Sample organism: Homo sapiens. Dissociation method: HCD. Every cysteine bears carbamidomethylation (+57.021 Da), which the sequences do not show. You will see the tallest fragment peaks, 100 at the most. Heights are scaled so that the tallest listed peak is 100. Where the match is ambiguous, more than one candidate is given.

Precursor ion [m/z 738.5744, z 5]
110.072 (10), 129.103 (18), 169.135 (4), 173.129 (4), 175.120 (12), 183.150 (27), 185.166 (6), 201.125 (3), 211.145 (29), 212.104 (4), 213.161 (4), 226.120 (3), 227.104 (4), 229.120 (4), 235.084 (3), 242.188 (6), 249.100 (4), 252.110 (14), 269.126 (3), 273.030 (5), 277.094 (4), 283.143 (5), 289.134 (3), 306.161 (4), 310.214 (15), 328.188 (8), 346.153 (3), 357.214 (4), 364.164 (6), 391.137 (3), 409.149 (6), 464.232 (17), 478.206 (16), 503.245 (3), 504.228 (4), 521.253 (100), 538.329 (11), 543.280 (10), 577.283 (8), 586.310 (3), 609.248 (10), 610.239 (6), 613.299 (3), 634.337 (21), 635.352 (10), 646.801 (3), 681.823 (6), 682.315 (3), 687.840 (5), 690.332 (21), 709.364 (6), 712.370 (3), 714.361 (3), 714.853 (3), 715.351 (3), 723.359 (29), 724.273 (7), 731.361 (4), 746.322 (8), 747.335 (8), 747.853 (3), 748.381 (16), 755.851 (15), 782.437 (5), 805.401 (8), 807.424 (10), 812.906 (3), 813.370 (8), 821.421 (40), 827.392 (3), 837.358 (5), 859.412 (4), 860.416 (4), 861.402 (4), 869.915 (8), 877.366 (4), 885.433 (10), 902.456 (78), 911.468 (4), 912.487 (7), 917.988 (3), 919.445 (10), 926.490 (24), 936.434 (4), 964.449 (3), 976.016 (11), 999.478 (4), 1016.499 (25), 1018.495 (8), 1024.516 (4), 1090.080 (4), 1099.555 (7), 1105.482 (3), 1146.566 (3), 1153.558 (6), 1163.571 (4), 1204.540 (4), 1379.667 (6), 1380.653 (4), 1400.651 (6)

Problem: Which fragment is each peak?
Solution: 110.072 is Imm-H, 175.120 is y1, 183.150 is PL-CO internal, 185.166 is LV-CO internal, 201.125 is ID-CO internal, 211.145 is PL internal, 212.104 is PN internal, 213.161 is LV internal, 227.104 is PE internal, 229.120 is ID internal, 242.188 is b2, 252.110 is HN internal, 269.126 is NPG internal, 283.143 is PNA internal, 289.134 is y2-NH3, 306.161 is y2, 310.214 is VPL internal, 328.188 is VID internal, 346.153 is PEH-H2O internal, 357.214 is b3, 364.164 is PEH internal, 464.232 is y4, 478.206 is PEHN internal, 503.245 is y5-H2O, 521.253 is y5, 538.329 is PLVID internal, 543.280 is b5, 577.283 is y11++, 613.299 is y17+++, 634.337 is y6, 681.823 is y13-NH3++, 687.840 is b12++, 690.332 is y13++, 714.361 is b13-H2O++, 714.853 is b13-NH3++, 715.351 is b13-NH3++ iso1, 723.359 is b13++, 731.361 is b7, 747.335 is y14-NH3++, 748.381 is y7, 755.851 is y14++, 805.401 is y8, 812.906 is b15-NH3++, 813.370 is y15++, 821.421 is b15++, 861.402 is y16-NH3++, 869.915 is y16++, 885.433 is y9-NH3, 902.456 is y9, 919.445 is y17++, 926.490 is b17++, 976.016 is b18++, 999.478 is y10-NH3, 1016.499 is y10, 1024.516 is y19++, 1090.080 is b20++, 1153.558 is y11, 1163.571 is b10, 1379.667 is y13

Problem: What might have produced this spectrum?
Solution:
- LKDADSTEFRPNAPVPLVIDMPEHNPGNLGGTMR, near certain